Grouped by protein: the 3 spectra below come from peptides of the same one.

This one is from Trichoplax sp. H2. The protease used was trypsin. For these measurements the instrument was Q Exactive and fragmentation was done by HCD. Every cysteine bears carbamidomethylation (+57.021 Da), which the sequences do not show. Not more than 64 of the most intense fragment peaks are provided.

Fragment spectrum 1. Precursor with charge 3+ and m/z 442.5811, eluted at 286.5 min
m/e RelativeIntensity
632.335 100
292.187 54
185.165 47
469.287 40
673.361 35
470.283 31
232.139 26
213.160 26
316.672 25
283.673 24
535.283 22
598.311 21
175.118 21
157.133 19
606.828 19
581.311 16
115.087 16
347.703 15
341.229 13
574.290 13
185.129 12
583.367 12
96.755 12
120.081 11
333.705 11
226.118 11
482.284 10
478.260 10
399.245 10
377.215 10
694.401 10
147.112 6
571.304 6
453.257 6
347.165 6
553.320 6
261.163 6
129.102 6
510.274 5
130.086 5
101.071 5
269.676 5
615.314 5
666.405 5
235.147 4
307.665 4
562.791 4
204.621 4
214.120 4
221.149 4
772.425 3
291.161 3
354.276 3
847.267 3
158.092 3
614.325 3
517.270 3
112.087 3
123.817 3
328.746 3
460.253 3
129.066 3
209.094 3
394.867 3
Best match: IARQPQPGTTTR
Confidence: 0.99
Also possible: none
Fragment assignments: immonium Q = 101.07, immonium R-NH3 = 112.09, a2 = 157.13, y1-NH3 = 158.09, y1 = 175.12, b2 = 185.13, int. QP = 226.12, b4²⁺ = 235.15, b5²⁺ = 283.67, y6-H2O²⁺ = 307.67, y6²⁺ = 316.67, b3 = 341.23, b6²⁺ = 347.70, y3 = 377.22, int. ARQP = 453.26, y4-H2O = 460.25, b4 = 469.29, y4 = 478.26, int. RQPQ = 510.27, y5-H2O = 517.27, y5 = 535.28, y10-NH3²⁺ = 562.79, y10²⁺ = 571.30, y11-NH3²⁺ = 598.31, y11²⁺ = 606.83, y6-H2O = 614.33, y6-NH3 = 615.31, y6 = 632.34, a6 = 666.41, b6 = 694.40

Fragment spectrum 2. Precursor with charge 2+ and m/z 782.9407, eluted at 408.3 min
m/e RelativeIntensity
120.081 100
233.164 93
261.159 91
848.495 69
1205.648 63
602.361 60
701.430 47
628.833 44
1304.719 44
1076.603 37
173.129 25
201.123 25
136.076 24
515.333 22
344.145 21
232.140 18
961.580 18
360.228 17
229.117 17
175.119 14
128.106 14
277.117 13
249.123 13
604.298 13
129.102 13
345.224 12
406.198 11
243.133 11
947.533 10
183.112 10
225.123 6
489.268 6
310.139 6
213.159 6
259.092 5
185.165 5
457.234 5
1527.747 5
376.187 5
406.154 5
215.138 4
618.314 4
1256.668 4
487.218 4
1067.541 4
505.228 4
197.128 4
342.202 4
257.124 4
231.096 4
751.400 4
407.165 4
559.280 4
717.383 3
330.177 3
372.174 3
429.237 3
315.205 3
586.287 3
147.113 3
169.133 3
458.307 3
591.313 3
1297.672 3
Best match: FLVEDLFVSGLIGR
Confidence: 0.99
Also possible: none
Fragment assignments: immonium F = 120.08, y1 = 175.12, int. LV-CO = 185.17, int. VE-CO = 201.12, int. LV = 213.16, int. VE = 229.12, y2 = 232.14, a2 = 233.16, b2 = 261.16, int. LVE = 342.20, int. VED = 344.15, y3 = 345.22, b3 = 360.23, int. DLF = 376.19, y4 = 458.31, b4 = 489.27, int. EDLF = 505.23, y5 = 515.33, b5-H2O = 586.29, y6 = 602.36, b5 = 604.30, y7 = 701.43, b6 = 717.38, y8 = 848.50, y9 = 961.58, y10 = 1076.60, y11 = 1205.65, y12 = 1304.72

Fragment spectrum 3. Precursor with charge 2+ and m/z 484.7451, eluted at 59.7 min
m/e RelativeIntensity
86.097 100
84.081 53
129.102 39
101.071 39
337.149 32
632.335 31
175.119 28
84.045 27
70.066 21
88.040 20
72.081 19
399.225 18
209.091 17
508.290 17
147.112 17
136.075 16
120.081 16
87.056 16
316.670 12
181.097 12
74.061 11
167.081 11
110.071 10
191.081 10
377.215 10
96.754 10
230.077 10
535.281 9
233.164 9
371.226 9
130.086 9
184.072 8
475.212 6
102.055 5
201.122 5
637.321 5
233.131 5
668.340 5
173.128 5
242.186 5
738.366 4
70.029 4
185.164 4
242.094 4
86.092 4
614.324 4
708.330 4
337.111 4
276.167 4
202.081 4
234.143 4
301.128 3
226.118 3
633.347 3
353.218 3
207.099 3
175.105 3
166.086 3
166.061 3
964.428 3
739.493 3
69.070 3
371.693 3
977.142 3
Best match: (-17.03)-QPQPGTTTR
Confidence: 0.99
Also possible: none
Fragment assignments: immonium P = 70.07, immonium T = 74.06, a1 = 84.05, immonium Q = 101.07, y1 = 175.12, a2 = 181.10, b2-H2O = 191.08, b2 = 209.09, y2 = 276.17, y6²⁺ = 316.67, b3 = 337.15, y7-H2O²⁺ = 371.69, y3 = 377.22, y5 = 535.28, y6-H2O = 614.32, y6 = 632.34

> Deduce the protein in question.
K Homology domain-containing protein (TRIADDRAFT_64399, B3SCJ7, Trichoplax adhaerens).

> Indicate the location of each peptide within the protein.
FLVEDLFVSGLIGR (76-89), IARQPQPGTTTR (190-201), QPQPGTTTR (193-201).

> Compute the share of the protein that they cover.
Coverage = 26/229 residues = 11%.